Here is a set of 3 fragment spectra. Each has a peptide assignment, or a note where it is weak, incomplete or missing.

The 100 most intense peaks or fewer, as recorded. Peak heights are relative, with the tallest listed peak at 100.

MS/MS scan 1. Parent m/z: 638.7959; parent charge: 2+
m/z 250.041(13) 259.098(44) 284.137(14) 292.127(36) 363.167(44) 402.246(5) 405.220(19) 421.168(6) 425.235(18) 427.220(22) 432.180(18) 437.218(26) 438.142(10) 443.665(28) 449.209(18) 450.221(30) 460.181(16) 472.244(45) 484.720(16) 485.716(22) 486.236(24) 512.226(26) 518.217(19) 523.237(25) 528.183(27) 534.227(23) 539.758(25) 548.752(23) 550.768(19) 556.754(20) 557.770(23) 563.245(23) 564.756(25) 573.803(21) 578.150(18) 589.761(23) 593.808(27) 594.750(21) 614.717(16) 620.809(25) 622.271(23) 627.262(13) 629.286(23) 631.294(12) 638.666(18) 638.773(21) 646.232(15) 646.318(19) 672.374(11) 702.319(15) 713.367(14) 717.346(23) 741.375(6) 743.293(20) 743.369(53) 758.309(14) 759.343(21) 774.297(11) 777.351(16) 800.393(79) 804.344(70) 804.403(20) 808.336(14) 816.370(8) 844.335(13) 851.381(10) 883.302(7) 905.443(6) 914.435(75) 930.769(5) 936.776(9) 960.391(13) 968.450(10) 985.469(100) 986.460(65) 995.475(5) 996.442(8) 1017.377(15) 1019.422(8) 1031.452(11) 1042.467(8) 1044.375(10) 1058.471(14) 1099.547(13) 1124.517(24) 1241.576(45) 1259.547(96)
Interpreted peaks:
b2 292.13
b3 363.17
y3 402.25
y8-NH3²⁺ 449.21
b4-NH3 460.18
y9-NH3²⁺ 484.72
b5 534.23
y10-NH3²⁺ 548.75
y5-NH3 629.29
b6 631.29
y5 646.32
b7-NH3 743.29
y6 743.37
y7 800.39
y8 914.44
y9-NH3 968.45
y9 985.47
Leading candidate: YQANGPEDLNR - 99%

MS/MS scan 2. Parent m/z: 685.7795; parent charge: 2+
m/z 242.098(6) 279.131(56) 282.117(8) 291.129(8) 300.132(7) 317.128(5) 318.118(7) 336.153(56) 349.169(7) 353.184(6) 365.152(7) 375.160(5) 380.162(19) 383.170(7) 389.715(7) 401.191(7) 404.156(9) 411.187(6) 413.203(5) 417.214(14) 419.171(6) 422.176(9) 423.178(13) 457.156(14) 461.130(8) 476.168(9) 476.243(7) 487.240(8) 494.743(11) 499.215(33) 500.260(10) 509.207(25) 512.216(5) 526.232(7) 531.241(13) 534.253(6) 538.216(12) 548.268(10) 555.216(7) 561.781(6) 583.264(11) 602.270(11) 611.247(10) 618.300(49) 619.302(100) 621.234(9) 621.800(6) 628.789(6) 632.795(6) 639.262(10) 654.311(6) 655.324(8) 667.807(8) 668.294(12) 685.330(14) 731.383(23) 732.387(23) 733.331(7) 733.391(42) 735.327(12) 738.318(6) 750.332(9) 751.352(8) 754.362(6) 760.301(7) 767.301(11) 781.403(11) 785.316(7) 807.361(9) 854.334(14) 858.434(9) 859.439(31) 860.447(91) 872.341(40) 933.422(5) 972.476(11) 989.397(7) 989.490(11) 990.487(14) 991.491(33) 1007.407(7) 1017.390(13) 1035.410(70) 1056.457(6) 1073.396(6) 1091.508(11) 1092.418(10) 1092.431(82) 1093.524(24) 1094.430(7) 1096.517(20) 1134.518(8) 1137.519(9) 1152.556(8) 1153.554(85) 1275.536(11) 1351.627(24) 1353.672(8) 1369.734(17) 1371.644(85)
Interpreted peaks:
y2 279.13
b3 282.12
y3 336.15
y4 499.22
b11-H2O²⁺ 509.21
b7 611.25
y7 760.30
b9-H2O 767.30
b9 785.32
b10-H2O 854.33
b10 872.34
a11 1007.41
b11-H2O 1017.39
b11 1035.41
b12 1092.43
Leading candidate: HGSGSGQSSSYGPY - 80%

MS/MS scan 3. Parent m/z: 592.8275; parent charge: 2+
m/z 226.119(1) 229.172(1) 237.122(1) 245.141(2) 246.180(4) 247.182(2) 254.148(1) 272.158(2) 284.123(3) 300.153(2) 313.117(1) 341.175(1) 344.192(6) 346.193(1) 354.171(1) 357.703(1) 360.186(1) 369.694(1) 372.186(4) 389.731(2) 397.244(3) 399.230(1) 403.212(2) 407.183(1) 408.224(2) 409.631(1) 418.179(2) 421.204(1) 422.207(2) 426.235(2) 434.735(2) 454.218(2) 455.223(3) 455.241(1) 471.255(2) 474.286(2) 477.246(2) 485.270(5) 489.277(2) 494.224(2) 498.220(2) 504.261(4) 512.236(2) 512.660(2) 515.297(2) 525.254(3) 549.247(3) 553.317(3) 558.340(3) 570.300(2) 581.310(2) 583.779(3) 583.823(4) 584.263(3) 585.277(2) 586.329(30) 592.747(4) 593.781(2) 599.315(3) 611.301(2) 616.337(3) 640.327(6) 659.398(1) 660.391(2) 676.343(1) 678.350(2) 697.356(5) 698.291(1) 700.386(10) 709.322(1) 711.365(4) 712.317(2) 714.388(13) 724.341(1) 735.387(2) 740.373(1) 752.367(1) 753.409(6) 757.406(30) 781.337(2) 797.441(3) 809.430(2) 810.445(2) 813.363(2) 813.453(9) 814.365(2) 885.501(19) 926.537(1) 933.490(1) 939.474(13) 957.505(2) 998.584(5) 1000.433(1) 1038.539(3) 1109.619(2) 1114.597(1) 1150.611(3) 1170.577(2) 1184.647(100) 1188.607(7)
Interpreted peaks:
y2 246.18
a3 272.16
int GPE 284.12
b3 300.15
y4 474.29
b5 485.27
parent-H2O²⁺ 583.82
y6 700.39
b7 711.37
y7-NH3 740.37
y7 757.41
y8 885.50
b9 939.47
y9 998.58
b10 1038.54
y10-H2O 1109.62
parent 1184.65
Leading candidate: GELKGPELDVK - 99%

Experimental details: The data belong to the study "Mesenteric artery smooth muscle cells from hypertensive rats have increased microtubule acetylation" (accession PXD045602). The sample analysed here came from Rattus norvegicus. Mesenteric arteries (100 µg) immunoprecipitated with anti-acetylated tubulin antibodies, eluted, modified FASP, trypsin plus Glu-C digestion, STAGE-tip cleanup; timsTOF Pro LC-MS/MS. enzyme=trypsin. The instrument used was timsTOF Pro. Charge deconvolution was applied to those fragments whose charge was readable.